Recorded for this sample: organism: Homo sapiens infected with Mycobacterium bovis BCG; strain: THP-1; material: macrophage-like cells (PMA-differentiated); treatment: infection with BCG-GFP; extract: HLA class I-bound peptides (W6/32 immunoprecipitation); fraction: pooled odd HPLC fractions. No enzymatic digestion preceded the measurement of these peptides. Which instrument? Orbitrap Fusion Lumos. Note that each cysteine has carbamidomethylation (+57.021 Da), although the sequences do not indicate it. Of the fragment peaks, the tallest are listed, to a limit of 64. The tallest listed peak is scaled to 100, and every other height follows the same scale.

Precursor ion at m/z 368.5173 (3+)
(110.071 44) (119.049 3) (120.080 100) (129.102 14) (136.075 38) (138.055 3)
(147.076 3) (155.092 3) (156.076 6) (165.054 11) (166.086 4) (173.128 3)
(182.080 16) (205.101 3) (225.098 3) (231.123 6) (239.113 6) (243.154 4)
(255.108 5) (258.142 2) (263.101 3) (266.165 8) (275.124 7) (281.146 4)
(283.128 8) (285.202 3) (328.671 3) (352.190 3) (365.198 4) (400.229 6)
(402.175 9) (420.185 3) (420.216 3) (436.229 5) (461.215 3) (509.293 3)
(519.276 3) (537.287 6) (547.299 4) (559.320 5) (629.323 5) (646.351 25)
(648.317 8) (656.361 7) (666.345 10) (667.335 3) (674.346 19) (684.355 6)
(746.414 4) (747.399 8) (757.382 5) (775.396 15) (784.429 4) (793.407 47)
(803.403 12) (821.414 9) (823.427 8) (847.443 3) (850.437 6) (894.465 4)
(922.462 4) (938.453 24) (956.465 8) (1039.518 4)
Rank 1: FDRKHHTY
Match confidence: 99%
Chemical formula: C50H70N16O13
Precursor mass error: -0.7 ppm
Cleavages seen: 6 of 7
From protein: Melanoma-associated antigen F1 (MAGEF1, Q9HAY2)
Protein positions: 136-143
Precursor neutral mass: 1102.530 Da
Stretches of unproven order: R3-K4
Peak annotations:
ion	m/z
imm F	120.08
imm H	110.07
imm Y	136.08
y7-H2O	938.45
y1	182.08
b6-H2O	803.40
b5-H2O	666.35
b6	821.41
b3-NH3	402.18
y6-H2O	823.43
y7	956.47
y2	283.13
internal HH	275.12
a5	656.36
internal DRKH	537.29
internal HT	239.11
b5	684.36
internal DRK	400.23
internal RKHH	559.32
b4	547.30
b7	922.46
a7	894.47
y3	420.19
b5-NH3	667.34
b2	263.10
internal RK	285.20